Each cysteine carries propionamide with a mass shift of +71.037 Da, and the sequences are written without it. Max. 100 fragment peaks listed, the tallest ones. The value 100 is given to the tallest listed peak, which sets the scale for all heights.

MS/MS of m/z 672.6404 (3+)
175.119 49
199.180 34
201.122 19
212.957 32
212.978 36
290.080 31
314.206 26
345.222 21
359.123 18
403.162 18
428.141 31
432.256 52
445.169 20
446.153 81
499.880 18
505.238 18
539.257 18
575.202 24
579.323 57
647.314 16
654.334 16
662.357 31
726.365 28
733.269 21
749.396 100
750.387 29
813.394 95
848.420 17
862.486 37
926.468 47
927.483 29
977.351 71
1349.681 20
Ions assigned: [(175.119, "y1"), (201.122, "internal-LS"), (290.080, "b2"), (314.206, "internal-ILS"), (345.222, "y3"), (403.162, "b3"), (432.256, "y4"), (579.323, "y5"), (662.357, "y6-CH4SO"), (726.365, "y6"), (733.269, "b6"), (749.396, "y7-CH4SO"), (813.394, "y7"), (926.468, "y8"), (977.351, "b8")]
Possible peptides:
* CDLSNEEDILSM(ox)FSAVR - confident, 99%
Molecular formula: C83H134N22O32S2
Mass error: +0.9 ppm
Share of listed intensity explained: 58%
Bond coverage: 11 of 16
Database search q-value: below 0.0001
Protein: Dehydrogenase/reductase SDR family member 11 (DHRS11, Q3ZBV9)
Order not shown by the fragments: C1-D2, S4-E6, E7-D8, A15-V16

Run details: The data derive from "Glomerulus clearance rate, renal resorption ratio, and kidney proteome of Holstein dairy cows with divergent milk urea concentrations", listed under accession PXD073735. Taxonomy: Bos taurus. The sample: strain: German Holstein; material: kidney cortex and medulla; medium: total mixed ration, 15% crude protein. Enzyme used for proteolysis: trypsin. MS used: Q Exactive HF.